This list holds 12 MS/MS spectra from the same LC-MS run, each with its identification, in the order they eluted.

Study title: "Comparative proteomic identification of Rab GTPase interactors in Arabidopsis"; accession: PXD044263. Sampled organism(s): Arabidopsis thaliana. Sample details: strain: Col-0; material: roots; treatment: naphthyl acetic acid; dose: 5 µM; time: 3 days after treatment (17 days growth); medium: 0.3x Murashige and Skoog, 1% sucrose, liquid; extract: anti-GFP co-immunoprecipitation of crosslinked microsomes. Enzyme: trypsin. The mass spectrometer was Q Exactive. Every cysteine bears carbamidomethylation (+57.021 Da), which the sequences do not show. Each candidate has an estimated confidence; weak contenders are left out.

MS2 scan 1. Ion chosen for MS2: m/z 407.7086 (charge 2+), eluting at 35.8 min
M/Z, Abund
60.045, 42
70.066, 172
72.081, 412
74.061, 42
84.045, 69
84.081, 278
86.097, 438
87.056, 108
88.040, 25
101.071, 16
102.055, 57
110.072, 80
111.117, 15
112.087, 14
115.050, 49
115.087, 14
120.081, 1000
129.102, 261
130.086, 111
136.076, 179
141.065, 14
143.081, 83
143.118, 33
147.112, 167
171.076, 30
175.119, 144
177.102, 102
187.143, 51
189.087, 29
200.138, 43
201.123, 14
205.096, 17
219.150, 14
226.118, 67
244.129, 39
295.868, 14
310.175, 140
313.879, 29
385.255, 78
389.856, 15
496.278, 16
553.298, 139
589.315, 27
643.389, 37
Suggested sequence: GGFGSVYK
Probability: 0.99
Mods: none
Theoretical neutral mass: 813.4021 Da
Precursor error: +0.7 ppm
Explained intensity: 66%
Bond coverage: 5 of 7
Peak identities:
* 60.045 = imm(S)
* 72.081 = imm(V)
* 84.081 = imm(K-17)
* 87.056 = a2
* 115.050 = b2
* 120.081 = imm(F)
* 129.102 = y1-18
* 130.086 = y1-17
* 136.076 = imm(Y)
* 147.112 = y1
* 177.102 = GF-28 internal
* 205.096 = GF internal
* 226.118 = GSV-18 internal
* 244.129 = GSV internal
* 310.175 = y2
* 496.278 = y4
* 553.298 = y5

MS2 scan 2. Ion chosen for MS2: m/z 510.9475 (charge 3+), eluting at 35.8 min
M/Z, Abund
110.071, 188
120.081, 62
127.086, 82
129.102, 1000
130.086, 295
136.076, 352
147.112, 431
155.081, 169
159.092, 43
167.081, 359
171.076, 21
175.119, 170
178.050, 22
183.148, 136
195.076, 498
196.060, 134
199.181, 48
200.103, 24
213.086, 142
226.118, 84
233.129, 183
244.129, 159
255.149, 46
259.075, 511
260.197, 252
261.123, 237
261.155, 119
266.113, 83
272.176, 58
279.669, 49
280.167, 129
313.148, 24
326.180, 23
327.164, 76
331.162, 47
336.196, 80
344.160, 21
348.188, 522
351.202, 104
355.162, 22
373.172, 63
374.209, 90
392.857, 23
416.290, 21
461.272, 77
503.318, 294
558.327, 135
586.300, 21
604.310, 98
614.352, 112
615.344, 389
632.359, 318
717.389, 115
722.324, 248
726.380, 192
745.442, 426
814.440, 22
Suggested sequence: NTKPYLAQGPISNK
Probability: 0.99
Mods: none
Theoretical neutral mass: 1529.8202 Da
Precursor error: +0.3 ppm
Explained intensity: 44%
Bond coverage: 8 of 13
Peak identities:
* 129.102 = y1-18
* 130.086 = y1-17
* 136.076 = imm(Y)
* 147.112 = y1
* 244.129 = y2-17
* 261.155 = y2
* 279.669 = y5^2
* 326.180 = b3-18
* 327.164 = b3-17
* 331.162 = y3-17
* 348.188 = y3
* 374.209 = PYL internal
* 461.272 = y4
* 558.327 = y5
* 586.300 = b5-18
* 604.310 = b5
* 615.344 = y6
* 717.389 = b6
* 726.380 = y7-17
* 814.440 = y8

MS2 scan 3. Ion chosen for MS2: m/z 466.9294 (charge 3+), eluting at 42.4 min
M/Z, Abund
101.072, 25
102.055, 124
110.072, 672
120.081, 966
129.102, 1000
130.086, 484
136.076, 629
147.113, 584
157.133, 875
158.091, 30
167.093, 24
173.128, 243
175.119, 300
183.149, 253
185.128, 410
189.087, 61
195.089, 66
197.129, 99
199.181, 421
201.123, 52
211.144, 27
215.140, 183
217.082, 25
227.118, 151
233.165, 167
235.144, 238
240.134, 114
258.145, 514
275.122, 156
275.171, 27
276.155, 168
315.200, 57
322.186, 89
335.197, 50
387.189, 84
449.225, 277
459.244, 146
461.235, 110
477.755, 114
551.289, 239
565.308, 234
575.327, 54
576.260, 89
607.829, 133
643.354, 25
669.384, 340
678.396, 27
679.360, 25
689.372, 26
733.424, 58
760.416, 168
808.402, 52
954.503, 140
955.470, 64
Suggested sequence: LALFGHNKLEEK
Probability: 0.99
Mods: none
Theoretical neutral mass: 1397.7667 Da
Precursor error: -0.2 ppm
Explained intensity: 58%
Bond coverage: 7 of 11
Peak identities:
* 102.055 = imm(E)
* 110.072 = imm(H)
* 120.081 = imm(F)
* 129.102 = y1-18
* 130.086 = y1-17
* 147.113 = y1
* 157.133 = a2
* 167.093 = GH-28 internal
* 185.128 = b2
* 195.089 = GH internal
* 258.145 = y2-18
* 276.155 = y2
* 387.189 = y3-18
* 477.755 = y8^2
* 551.289 = y9^2
* 607.829 = y10^2
* 643.354 = y11^2
* 760.416 = y6
* 954.503 = y8

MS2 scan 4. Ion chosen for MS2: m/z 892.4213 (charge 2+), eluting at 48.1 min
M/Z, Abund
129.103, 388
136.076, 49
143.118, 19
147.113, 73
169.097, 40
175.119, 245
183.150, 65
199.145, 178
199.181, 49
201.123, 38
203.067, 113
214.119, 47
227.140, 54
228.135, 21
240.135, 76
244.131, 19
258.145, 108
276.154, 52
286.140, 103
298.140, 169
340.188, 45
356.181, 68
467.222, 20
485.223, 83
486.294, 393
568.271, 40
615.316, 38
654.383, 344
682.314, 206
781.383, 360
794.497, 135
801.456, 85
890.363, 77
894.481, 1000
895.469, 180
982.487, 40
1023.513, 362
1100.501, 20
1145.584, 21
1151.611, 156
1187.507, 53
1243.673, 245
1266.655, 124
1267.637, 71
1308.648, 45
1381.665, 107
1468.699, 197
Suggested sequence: DSLSDDKEIVNTYER
Probability: 0.99
Mods: none
Theoretical neutral mass: 1782.8272 Da
Precursor error: +0.5 ppm
Explained intensity: 55%
Bond coverage: 12 of 14
Peak identities:
* 136.076 = imm(Y)
* 175.119 = y1
* 201.123 = SL internal
* 203.067 = b2
* 214.119 = VN internal
* 240.135 = KE-18 internal
* 244.131 = DK internal
* 258.145 = KE internal
* 298.140 = b3-18
* 467.222 = y3
* 568.271 = y4
* 682.314 = y5
* 781.383 = y6
* 890.363 = b8
* 894.481 = y7
* 1023.513 = y8
* 1151.611 = y9
* 1266.655 = y10
* 1381.665 = y11
* 1468.699 = y12

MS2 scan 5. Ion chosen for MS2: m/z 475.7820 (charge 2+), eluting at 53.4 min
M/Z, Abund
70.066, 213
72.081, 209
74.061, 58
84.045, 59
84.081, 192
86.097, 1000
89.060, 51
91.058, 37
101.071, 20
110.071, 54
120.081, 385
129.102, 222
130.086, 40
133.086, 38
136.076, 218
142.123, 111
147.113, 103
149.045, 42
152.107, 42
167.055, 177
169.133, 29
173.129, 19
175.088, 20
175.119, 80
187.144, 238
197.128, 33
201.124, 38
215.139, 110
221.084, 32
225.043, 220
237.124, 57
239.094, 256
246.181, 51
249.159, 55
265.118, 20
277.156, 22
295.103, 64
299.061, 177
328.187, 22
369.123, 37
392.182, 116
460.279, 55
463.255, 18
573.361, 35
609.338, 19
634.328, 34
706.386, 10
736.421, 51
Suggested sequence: LTYIDVVK
Probability: 0.99
Mods: none
Theoretical neutral mass: 949.5484 Da
Precursor error: +1.1 ppm
Explained intensity: 56%
Bond coverage: 5 of 7
Peak identities:
* 72.081 = imm(V)
* 74.061 = imm(T)
* 84.081 = imm(K-17)
* 86.097 = imm(L/I)
* 129.102 = y1-18
* 130.086 = y1-17
* 136.076 = imm(Y)
* 147.113 = y1
* 187.144 = a2
* 197.128 = b2-18
* 215.139 = b2
* 237.124 = TY-28 internal
* 246.181 = y2
* 249.159 = YI-28 internal
* 265.118 = TY internal
* 277.156 = YI internal
* 328.187 = IDV internal
* 392.182 = YID internal
* 460.279 = y4
* 573.361 = y5
* 736.421 = y6

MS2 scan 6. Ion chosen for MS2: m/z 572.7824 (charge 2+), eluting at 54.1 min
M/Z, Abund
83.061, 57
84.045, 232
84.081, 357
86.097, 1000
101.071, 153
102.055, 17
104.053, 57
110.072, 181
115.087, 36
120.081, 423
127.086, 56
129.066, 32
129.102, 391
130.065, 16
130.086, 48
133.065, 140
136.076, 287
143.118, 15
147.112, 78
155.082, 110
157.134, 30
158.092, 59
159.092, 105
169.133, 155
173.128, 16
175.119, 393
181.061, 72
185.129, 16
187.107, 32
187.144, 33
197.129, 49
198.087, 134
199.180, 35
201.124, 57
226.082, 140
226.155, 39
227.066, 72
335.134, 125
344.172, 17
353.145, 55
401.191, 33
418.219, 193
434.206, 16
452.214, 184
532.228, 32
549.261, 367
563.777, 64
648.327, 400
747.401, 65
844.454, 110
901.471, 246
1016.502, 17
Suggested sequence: QDGPVVMGWR
Probability: 0.99
Mods: none
Theoretical neutral mass: 1143.5495 Da
Precursor error: +0.6 ppm
Explained intensity: 39%
Bond coverage: 8 of 9
Peak identities:
* 84.045 = imm(Q-17)
* 101.071 = a1
* 104.053 = imm(M)
* 158.092 = y1-17
* 159.092 = imm(W)
* 175.119 = y1
* 226.082 = b2-18
* 227.066 = b2-17
* 344.172 = y2-17
* 401.191 = y3-17
* 418.219 = y3
* 532.228 = y4-17
* 549.261 = y4
* 563.777 = precursor-18^2
* 648.327 = y5
* 747.401 = y6
* 844.454 = y7
* 901.471 = y8
* 1016.502 = y9

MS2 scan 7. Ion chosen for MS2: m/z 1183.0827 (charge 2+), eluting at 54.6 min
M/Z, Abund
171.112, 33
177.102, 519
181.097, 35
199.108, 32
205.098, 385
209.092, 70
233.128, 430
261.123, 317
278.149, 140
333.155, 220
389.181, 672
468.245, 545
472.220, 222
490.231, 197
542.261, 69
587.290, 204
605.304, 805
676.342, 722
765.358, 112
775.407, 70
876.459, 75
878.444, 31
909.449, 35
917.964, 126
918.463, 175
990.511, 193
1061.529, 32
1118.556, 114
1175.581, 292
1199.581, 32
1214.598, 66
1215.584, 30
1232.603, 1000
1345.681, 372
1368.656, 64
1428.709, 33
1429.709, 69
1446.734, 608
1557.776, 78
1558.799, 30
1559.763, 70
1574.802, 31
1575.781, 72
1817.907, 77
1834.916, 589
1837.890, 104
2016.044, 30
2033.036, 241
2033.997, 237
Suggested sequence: GFQPTPYQTLGGGANTVAHGYTK
Probability: 0.99
Mods: none
Theoretical neutral mass: 2364.1499 Da
Precursor error: +0.4 ppm
Explained intensity: 88%
Bond coverage: 16 of 22
Peak identities:
* 171.112 = LG internal
* 177.102 = a2
* 181.097 = PT-18 internal
* 199.108 = PT internal
* 205.098 = b2
* 233.128 = PY-28 internal
* 261.123 = PY internal
* 333.155 = b3
* 389.181 = PYQ internal
* 468.245 = y4
* 490.231 = TPYQ internal
* 587.290 = y5-18
* 605.304 = y5
* 676.342 = y6
* 775.407 = y7
* 876.459 = y8
* 909.449 = y18-17^2
* 917.964 = y18^2
* 918.463 = y18^2+i
* 990.511 = y9
* 1061.529 = y10
* 1118.556 = y11
* 1175.581 = y12
* 1214.598 = y13-18
* 1215.584 = y13-17
* 1232.603 = y13
* 1345.681 = y14
* 1428.709 = y15-18
* 1429.709 = y15-17
* 1446.734 = y15
* 1557.776 = y16-17
* 1574.802 = y16
* 1817.907 = y18-17
* 1834.916 = y18
* 2033.036 = y20

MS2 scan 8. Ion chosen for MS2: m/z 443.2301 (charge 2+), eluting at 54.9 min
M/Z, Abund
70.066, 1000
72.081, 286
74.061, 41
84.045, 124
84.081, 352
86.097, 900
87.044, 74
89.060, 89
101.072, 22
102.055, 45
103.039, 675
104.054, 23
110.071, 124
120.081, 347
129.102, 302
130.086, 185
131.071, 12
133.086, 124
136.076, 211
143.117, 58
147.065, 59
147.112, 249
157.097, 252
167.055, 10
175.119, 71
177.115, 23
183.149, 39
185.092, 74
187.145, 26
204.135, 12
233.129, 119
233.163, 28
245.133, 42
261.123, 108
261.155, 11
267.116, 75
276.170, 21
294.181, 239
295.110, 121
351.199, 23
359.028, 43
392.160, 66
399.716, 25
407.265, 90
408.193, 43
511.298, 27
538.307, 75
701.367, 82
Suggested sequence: SPYMLFK
Probability: 0.99
Mods: none
Theoretical neutral mass: 884.4466 Da
Precursor error: -1.1 ppm
Explained intensity: 70%
Bond coverage: 6 of 6
Peak identities:
* 70.066 = imm(P)
* 84.081 = imm(K-17)
* 86.097 = imm(L/I)
* 104.054 = imm(M)
* 120.081 = imm(F)
* 129.102 = y1-18
* 130.086 = y1-17
* 136.076 = imm(Y)
* 147.112 = y1
* 157.097 = a2
* 185.092 = b2
* 233.129 = PY-28 internal
* 245.133 = ML internal
* 261.123 = PY internal
* 267.116 = YM-28 internal
* 276.170 = y2-18
* 294.181 = y2
* 295.110 = YM internal
* 399.716 = y6^2
* 407.265 = y3
* 408.193 = YML internal
* 538.307 = y4
* 701.367 = y5

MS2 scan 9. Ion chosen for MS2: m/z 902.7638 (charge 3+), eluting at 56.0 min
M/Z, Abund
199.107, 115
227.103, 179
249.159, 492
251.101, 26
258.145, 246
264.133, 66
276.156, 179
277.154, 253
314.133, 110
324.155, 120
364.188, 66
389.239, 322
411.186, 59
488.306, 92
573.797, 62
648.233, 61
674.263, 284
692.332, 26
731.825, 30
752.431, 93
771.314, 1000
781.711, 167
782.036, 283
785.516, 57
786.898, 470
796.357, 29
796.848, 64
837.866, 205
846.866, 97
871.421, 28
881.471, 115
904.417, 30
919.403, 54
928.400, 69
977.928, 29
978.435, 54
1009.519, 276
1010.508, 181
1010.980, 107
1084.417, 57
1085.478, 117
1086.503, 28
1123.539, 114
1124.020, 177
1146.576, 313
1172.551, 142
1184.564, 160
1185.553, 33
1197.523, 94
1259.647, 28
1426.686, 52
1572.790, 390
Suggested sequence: IYSPPESSASDPSELHQETYVLEK
Probability: 0.99
Mods: none
Theoretical neutral mass: 2705.2708 Da
Precursor error: -0.5 ppm
Explained intensity: 54%
Bond coverage: 12 of 23
Peak identities:
* 199.107 = PE-28 internal
* 227.103 = PE internal
* 249.159 = a2
* 251.101 = YS internal
* 258.145 = y2-18
* 276.156 = y2
* 277.154 = b2
* 314.133 = PES internal
* 324.155 = PPE internal
* 364.188 = b3
* 389.239 = y3
* 411.186 = SPPE internal
* 488.306 = y4
* 573.797 = y9^2
* 692.332 = PSELHQ internal
* 752.431 = y6
* 786.898 = y13^2
* 881.471 = y7
* 904.417 = b17-18^2
* 977.928 = b18^2
* 978.435 = b18^2+i
* 1009.519 = y8
* 1123.539 = y20^2
* 1146.576 = y9
* 1259.647 = y10
* 1572.790 = y13

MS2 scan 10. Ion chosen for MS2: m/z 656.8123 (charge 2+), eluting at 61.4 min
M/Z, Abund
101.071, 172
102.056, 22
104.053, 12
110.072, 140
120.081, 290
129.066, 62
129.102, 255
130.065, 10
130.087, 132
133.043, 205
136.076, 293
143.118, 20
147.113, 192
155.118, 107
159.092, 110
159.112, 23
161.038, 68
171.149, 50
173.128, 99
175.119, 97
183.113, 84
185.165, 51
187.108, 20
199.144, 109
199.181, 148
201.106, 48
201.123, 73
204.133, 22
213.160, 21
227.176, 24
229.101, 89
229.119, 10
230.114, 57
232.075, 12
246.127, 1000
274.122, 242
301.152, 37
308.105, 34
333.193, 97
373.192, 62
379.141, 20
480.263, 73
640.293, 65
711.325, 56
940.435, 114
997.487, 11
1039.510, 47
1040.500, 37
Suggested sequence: CLVTQACFWK
Probability: 0.99
Mods: only the fixed ones
Theoretical neutral mass: 1311.6104 Da
Precursor error: -0.3 ppm
Explained intensity: 72%
Bond coverage: 7 of 9
Peak identities:
* 101.071 = imm(Q)
* 120.081 = imm(F)
* 129.102 = y1-18
* 130.087 = y1-17
* 133.043 = a1
* 147.113 = y1
* 159.092 = imm(W)
* 173.128 = VT-28 internal
* 183.113 = VT-18 internal
* 185.165 = LV-28 internal
* 201.123 = VT internal
* 213.160 = LV internal
* 230.114 = TQ internal
* 232.075 = AC internal
* 246.127 = a2
* 274.122 = b2
* 301.152 = TQA internal
* 308.105 = CF internal
* 333.193 = y2
* 373.192 = b3
* 379.141 = ACF internal
* 480.263 = y3
* 640.293 = y4
* 711.325 = y5
* 940.435 = y7
* 1039.510 = y8

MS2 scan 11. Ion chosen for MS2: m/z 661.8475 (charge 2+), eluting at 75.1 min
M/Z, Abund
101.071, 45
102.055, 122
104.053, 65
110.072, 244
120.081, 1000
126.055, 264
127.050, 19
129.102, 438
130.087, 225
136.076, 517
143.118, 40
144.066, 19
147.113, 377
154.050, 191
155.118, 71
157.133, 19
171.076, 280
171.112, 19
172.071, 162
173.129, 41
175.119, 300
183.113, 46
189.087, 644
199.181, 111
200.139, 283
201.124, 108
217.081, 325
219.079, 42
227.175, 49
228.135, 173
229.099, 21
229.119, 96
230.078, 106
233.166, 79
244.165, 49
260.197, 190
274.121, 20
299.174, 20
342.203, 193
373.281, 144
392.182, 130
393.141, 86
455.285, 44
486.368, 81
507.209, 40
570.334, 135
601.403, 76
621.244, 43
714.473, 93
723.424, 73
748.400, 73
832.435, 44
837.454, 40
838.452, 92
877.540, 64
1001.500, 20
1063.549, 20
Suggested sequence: SENDYLDILIK
Probability: 0.99
Mods: none
Theoretical neutral mass: 1321.6765 Da
Precursor error: +2.9 ppm
Explained intensity: 45%
Bond coverage: 7 of 10
Peak identities:
* 102.055 = imm(E)
* 129.102 = y1-18
* 130.087 = y1-17
* 136.076 = imm(Y)
* 147.113 = y1
* 189.087 = a2
* 217.081 = b2
* 260.197 = y2
* 342.203 = LDI internal
* 373.281 = y3
* 392.182 = DYL internal
* 393.141 = NDY internal
* 455.285 = LDIL internal
* 486.368 = y4
* 507.209 = DYLD internal
* 714.473 = y6
* 877.540 = y7

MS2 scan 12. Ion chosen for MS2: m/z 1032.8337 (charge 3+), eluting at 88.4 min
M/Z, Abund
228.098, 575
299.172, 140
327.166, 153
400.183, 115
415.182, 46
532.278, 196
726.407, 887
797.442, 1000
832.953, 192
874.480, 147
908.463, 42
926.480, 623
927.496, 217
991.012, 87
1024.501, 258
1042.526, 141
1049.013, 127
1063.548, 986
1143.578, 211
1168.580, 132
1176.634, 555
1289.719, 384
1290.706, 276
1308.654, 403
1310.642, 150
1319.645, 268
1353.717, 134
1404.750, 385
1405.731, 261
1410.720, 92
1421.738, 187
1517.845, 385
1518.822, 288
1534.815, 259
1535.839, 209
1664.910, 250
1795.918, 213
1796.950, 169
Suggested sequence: ASSVNPSTEQDNAMFLDILHEAPLFGHR
Probability: 0.90
Mods: none
Theoretical neutral mass: 3095.4771 Da
Precursor error: +0.7 ppm
Explained intensity: 65%
Bond coverage: 11 of 27
Peak identities:
* 228.098 = b3-18
* 327.166 = b4-18
* 400.183 = NPST internal
* 415.182 = PSTE internal
* 532.278 = y9^2
* 726.407 = y6
* 797.442 = y7
* 832.953 = y14^2
* 926.480 = y8
* 991.012 = y17^2
* 1063.548 = y9
* 1176.634 = y10
* 1289.719 = y11
* 1310.642 = y23-18^2
* 1319.645 = y23^2
* 1404.750 = y12
* 1517.845 = y13
* 1664.910 = y14